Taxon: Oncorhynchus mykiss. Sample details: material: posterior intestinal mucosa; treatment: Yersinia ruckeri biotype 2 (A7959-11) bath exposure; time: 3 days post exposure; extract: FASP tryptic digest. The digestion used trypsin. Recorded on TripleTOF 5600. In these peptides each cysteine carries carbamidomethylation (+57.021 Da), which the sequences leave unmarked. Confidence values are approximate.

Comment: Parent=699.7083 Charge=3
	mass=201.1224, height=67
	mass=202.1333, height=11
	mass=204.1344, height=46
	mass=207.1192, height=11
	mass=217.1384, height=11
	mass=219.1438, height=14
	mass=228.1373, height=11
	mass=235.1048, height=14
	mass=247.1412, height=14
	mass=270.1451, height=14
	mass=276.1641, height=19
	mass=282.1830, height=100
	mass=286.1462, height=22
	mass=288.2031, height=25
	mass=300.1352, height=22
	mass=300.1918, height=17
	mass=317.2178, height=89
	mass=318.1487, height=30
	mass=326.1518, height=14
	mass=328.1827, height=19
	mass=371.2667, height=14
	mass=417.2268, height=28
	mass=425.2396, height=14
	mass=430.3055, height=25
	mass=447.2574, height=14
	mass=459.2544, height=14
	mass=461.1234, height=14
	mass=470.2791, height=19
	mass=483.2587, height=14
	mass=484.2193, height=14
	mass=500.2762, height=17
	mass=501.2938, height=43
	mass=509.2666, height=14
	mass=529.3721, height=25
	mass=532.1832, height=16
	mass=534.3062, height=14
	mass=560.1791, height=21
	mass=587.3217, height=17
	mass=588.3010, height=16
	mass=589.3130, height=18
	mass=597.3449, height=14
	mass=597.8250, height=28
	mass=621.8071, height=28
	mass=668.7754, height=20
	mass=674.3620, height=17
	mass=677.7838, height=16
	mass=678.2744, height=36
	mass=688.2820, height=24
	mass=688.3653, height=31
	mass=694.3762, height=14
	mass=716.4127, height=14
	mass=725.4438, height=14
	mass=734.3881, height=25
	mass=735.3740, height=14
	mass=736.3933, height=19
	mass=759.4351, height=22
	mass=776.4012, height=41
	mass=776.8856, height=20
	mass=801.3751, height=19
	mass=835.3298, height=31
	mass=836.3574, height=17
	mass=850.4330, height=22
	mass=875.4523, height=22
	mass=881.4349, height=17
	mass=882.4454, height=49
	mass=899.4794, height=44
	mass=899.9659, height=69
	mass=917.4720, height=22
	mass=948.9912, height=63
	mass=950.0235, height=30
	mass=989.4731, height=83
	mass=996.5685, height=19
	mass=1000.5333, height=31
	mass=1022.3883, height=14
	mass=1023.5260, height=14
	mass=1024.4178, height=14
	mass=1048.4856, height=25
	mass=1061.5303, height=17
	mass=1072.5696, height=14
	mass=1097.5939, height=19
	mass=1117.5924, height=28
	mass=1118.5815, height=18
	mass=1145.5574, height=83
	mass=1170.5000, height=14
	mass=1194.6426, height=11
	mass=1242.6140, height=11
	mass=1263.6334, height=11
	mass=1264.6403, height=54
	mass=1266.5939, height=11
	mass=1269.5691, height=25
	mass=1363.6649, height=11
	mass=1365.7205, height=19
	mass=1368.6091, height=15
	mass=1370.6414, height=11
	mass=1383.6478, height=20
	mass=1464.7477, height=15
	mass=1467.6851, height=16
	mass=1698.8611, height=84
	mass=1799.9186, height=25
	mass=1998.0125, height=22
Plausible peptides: {"VTVVFSTVFKDDDDVILGK": "secure"}
Chemical formula: C96H153N21O31
Calculated monoisotopic mass: 2096.1041 Da
Error: -0.5 ppm
Bonds covered: 14 of 18
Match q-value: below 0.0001
Neutral mass: 2096.103 Da
Order taken from the database: T7-V8, G18-K19
Peak labels:
204.1344 → y2
317.2178 → y3
430.3055 → y4
529.3721 → y5
759.4351 → y7
989.4731 → y9
1117.5924 → y10
1264.6403 → y11
1464.7477 → y13
776.4012 → y14²⁺
1698.8611 → y15
899.4794 → y16²⁺
948.9912 → y17²⁺
1998.0125 → y18
201.1224 → b2
300.1918 → b3
282.1830 → b3-H2O
882.4454 → b16-NH3²⁺
447.2574 → internal TVVF